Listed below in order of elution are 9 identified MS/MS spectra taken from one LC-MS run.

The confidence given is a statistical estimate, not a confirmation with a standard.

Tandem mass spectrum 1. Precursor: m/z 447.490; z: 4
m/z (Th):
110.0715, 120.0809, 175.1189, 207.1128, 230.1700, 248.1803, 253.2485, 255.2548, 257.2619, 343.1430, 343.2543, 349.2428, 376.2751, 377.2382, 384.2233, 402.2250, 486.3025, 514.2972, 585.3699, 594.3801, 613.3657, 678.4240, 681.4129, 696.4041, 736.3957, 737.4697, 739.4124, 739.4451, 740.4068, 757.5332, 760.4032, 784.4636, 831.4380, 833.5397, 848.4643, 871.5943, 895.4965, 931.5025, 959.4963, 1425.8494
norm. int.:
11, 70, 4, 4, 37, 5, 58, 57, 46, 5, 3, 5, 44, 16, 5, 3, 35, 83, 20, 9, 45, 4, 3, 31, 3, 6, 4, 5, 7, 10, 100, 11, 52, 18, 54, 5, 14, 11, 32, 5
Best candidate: [TMT6plex]-FHVM[Oxidation]AQM[Oxidation]SFAK[TMT6plex], very high, 99%
Bond coverage: 9 of 10; Observed mass: 1785.931 Da
Peak labels:
110.0715 → Imm-H
120.0809 → Imm-F
230.1700 → intact tag
349.2428 → a1
376.2751 → y1
377.2382 → b1
486.3025 → a2
514.2972 → b2
585.3699 → a3
594.3801 → y3
613.3657 → b3
681.4129 → y4
696.4041 → b4-CH4SO
760.4032 → b4
831.4380 → b5
895.4965 → b6-CH4SO
931.5025 → a6
959.4963 → b6

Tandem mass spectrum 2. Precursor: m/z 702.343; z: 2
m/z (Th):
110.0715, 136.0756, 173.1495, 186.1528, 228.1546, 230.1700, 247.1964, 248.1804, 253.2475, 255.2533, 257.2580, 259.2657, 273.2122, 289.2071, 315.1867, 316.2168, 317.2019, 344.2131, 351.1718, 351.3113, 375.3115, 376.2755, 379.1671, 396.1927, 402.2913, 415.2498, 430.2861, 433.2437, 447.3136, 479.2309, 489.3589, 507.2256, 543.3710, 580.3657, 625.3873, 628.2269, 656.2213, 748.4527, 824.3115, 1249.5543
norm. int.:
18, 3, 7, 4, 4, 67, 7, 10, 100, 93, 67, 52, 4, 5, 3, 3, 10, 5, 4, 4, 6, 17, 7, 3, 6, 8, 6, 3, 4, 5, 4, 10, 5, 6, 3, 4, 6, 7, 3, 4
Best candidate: [+229.1629]-C[+45.9877]QC[+45.9877]PAGFK[+229.1629], high, 90%
Observed mass: 1402.671 Da
Peak labels:
230.1700 → intact tag
351.1718 → a1
376.2755 → y1
379.1671 → b1
479.2309 → a2
507.2256 → b2
580.3657 → y3
628.2269 → a3
656.2213 → b3
748.4527 → y5
824.3115 → b5

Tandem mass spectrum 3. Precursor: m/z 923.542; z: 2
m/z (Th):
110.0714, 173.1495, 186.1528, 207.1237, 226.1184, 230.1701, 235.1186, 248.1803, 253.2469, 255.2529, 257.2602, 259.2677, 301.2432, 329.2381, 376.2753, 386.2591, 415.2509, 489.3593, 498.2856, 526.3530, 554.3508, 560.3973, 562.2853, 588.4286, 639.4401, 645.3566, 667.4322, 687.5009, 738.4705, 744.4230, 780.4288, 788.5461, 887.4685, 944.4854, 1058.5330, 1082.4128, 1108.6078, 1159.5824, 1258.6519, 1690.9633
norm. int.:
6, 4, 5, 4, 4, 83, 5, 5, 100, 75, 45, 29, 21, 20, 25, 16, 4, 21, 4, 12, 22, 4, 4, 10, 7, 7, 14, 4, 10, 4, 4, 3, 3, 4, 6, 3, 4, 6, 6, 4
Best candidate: [+229.1629]-VGPALAC[+45.9877]GNTVVLK[+229.1629], high, 90%
Observed mass: 1845.069 Da
Peak labels:
226.1184 → int GPA
230.1701 → intact tag
301.2432 → a1
329.2381 → b1
376.2753 → y1
386.2591 → b2
489.3593 → y2
526.3530 → a4
554.3508 → b4
588.4286 → y3
639.4401 → a5
667.4322 → b5
687.5009 → y4
738.4705 → b6
788.5461 → y5
887.4685 → b7
944.4854 → b8
1058.5330 → b9
1108.6078 → y8
1159.5824 → b10
1258.6519 → b11

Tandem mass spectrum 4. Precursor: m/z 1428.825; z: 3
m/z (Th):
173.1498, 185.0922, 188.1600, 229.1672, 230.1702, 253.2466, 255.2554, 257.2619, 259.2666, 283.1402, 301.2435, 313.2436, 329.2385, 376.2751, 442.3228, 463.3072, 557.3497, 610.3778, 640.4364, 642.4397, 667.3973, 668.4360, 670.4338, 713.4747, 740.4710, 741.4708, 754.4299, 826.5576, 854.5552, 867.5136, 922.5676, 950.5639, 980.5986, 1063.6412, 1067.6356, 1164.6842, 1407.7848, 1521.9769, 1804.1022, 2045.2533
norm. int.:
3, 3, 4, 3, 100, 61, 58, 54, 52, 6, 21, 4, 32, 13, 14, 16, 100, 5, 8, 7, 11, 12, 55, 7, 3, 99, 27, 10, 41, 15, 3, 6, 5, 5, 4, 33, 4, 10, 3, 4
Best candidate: [TMT6plex]-VLDLAIPVNK[TMT6plex]PGQLQSFLLSGTQNQPSLLSGFSK[TMT6plex], very high, 99%
Bond coverage: 18 of 33; Observed mass: 4283.453 Da
Peak labels:
185.0922 → int PS
230.1702 → intact tag
283.1402 → int PGQ
301.2435 → a1
329.2385 → b1
376.2751 → y1
442.3228 → b2
463.3072 → y2
557.3497 → b3
610.3778 → y3
642.4397 → a4
667.3973 → y4
670.4338 → b4
713.4747 → a5
741.4708 → b5
754.4299 → y5
826.5576 → a6
854.5552 → b6
867.5136 → y6
980.5986 → y7
1067.6356 → y8
1164.6842 → y9
1521.9769 → b10
1804.1022 → b13
2045.2533 → b15

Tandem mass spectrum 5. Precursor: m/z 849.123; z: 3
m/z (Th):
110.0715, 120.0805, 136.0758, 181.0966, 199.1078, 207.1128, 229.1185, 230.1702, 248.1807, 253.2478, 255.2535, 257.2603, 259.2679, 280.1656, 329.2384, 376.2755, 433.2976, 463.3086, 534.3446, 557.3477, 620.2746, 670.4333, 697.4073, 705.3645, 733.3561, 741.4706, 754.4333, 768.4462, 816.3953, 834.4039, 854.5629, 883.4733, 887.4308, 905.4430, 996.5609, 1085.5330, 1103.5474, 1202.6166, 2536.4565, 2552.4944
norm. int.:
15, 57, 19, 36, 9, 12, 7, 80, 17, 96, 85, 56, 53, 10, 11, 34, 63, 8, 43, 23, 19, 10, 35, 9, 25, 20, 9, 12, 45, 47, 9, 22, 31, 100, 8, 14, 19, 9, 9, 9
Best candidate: [+229.1629]-C[+45.9877]GPSLTAPTVLSFLDAYTGK[+229.1629], high, 90%
Observed mass: 2544.347 Da
Peak labels:
120.0805 → Imm-F
136.0758 → Imm-Y
181.0966 → int PT-H2O
199.1078 → int PT
229.1185 → int LD
230.1702 → intact tag
376.2755 → y1
433.2976 → y2
534.3446 → y3
620.2746 → b4
697.4073 → y4
705.3645 → a5
733.3561 → b5
768.4462 → y5
816.3953 → b6-H2O
834.4039 → b6
883.4733 → y6
887.4308 → b7-H2O
905.4430 → b7
996.5609 → y7
1085.5330 → b9-H2O
1103.5474 → b9
1202.6166 → b10

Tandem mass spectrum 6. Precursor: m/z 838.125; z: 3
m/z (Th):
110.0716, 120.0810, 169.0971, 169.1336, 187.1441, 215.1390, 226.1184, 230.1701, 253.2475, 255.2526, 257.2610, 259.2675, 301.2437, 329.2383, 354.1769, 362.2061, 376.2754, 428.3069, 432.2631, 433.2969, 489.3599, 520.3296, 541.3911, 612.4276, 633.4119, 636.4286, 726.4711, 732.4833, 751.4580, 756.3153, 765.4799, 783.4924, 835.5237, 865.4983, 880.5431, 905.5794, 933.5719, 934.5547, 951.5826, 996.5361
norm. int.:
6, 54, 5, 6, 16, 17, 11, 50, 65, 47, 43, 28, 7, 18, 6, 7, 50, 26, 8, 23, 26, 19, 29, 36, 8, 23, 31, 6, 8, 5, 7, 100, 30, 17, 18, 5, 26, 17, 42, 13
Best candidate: [+229.1629]-VVIANGPAFGC[+45.9877]VLMNDFLK[+229.1629], high, 90%
Observed mass: 2511.353 Da
Peak labels:
120.0810 → Imm-F
169.0971 → int PA
226.1184 → int GPA
230.1701 → intact tag
301.2437 → a1
329.2383 → b1
376.2754 → y1
428.3069 → b2
489.3599 → y2
541.3911 → b3
612.4276 → b4
636.4286 → y3
726.4711 → b5
751.4580 → y4
765.4799 → b6-H2O
783.4924 → b6
865.4983 → y5
880.5431 → b7
933.5719 → b8-H2O
934.5547 → b8-NH3
951.5826 → b8
996.5361 → y6

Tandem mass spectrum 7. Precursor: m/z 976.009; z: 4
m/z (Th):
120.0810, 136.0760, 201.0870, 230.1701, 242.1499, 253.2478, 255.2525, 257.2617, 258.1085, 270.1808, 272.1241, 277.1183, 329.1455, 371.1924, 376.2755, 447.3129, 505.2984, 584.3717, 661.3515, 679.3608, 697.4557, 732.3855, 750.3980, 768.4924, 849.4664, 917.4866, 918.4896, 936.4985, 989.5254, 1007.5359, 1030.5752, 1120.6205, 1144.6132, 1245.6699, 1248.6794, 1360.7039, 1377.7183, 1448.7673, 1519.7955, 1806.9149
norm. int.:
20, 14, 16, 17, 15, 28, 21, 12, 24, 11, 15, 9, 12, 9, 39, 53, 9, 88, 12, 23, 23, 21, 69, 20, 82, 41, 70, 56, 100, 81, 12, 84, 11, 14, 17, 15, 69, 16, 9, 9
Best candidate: [+229.1629]-FQSSAVSALQEAAEAYLVGLFEDTNLC[+45.9877]AIHAK[+229.1629], high, 90%
Observed mass: 3900.007 Da
Peak labels:
120.0810 → Imm-F
136.0760 → Imm-Y
201.0870 → int EA
230.1701 → intact tag
242.1499 → int LQ
258.1085 → int QE
270.1808 → int LVG
272.1241 → int EAA
277.1183 → int FE
329.1455 → int QEA
371.1924 → int LQE
376.2755 → y1
447.3129 → y2
505.2984 → b2
584.3717 → y3
661.3515 → b4-H2O
679.3608 → b4
697.4557 → y4
732.3855 → b5-H2O
750.3980 → b5
768.4924 → y5
849.4664 → b6
917.4866 → y6
918.4896 → b7-H2O
936.4985 → b7
989.5254 → b8-H2O
1007.5359 → b8
1030.5752 → y7
1120.6205 → b9
1144.6132 → y8
1245.6699 → y9
1248.6794 → b10
1377.7183 → b11
1448.7673 → b12
1519.7955 → b13
1806.9149 → y14

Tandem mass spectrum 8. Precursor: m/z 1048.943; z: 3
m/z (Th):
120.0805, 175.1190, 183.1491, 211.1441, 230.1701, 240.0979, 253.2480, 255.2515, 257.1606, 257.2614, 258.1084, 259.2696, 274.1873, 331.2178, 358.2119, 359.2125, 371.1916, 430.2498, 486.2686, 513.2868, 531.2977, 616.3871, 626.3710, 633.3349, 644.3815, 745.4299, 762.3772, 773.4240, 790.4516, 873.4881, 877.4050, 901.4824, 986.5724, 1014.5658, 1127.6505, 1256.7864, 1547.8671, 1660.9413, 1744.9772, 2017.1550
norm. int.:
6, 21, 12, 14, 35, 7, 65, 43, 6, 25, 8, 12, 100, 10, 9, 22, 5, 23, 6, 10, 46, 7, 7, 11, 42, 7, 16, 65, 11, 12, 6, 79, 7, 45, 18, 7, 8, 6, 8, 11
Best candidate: [TMT6plex]-EATIEQLLPIFLSLLK[TMT6plex]DEFPDVR, very high, 99%
Bond coverage: 16 of 22; Observed mass: 3143.807 Da
Peak labels:
120.0805 → Imm-F
175.1190 → y1
183.1491 → int LP-CO
211.1441 → int LP
230.1701 → intact tag
240.0979 → int EQ-H2O
257.1606 → y2-NH3
258.1084 → int EQ
274.1873 → y2
331.2178 → a1
358.2119 → int PIF
359.2125 → b1
371.1916 → int IEQ
430.2498 → b2
486.2686 → y4
513.2868 → b3-H2O
531.2977 → b3
616.3871 → a4
626.3710 → b4-H2O
633.3349 → y5
644.3815 → b4
745.4299 → a5
762.3772 → y6
773.4240 → b5
873.4881 → a6
877.4050 → y7
901.4824 → b6
986.5724 → a7
1014.5658 → b7
1127.6505 → b8
1547.8671 → y11
1660.9413 → y12

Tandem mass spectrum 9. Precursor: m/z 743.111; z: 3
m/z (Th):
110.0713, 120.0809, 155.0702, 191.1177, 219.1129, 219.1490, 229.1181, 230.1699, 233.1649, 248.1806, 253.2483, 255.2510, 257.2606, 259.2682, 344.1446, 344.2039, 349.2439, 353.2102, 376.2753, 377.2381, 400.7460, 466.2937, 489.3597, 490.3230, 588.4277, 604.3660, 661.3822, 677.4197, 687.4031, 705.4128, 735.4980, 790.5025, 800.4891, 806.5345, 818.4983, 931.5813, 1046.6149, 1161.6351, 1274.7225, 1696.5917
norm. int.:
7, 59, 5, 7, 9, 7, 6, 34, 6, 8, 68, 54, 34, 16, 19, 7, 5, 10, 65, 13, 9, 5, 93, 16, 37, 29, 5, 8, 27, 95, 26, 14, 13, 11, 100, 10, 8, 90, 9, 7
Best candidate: [TMT6plex]-FLNTIIDDLFAFVIK[TMT6plex], very high, 99%
Bond coverage: 14 of 14; Observed mass: 2226.311 Da
Peak labels:
120.0809 → Imm-F
191.1177 → int FA-CO
219.1129 → int FA
229.1181 → int ID
230.1699 → intact tag
344.1446 → int IDD
349.2439 → a1
376.2753 → y1
377.2381 → b1
489.3597 → y2
490.3230 → b2
588.4277 → y3
604.3660 → b3
677.4197 → a4
687.4031 → b4-H2O
705.4128 → b4
735.4980 → y4
790.5025 → a5
800.4891 → b5-H2O
806.5345 → y5
818.4983 → b5
931.5813 → b6
1046.6149 → b7
1161.6351 → b8
1274.7225 → b9

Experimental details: The sample was sourced from Lathyrus oleraceus subsp. oleraceus. The sample: material: seed protein isolate. Protein cleavage by trypsin. What were the spectra measured on? Q Exactive.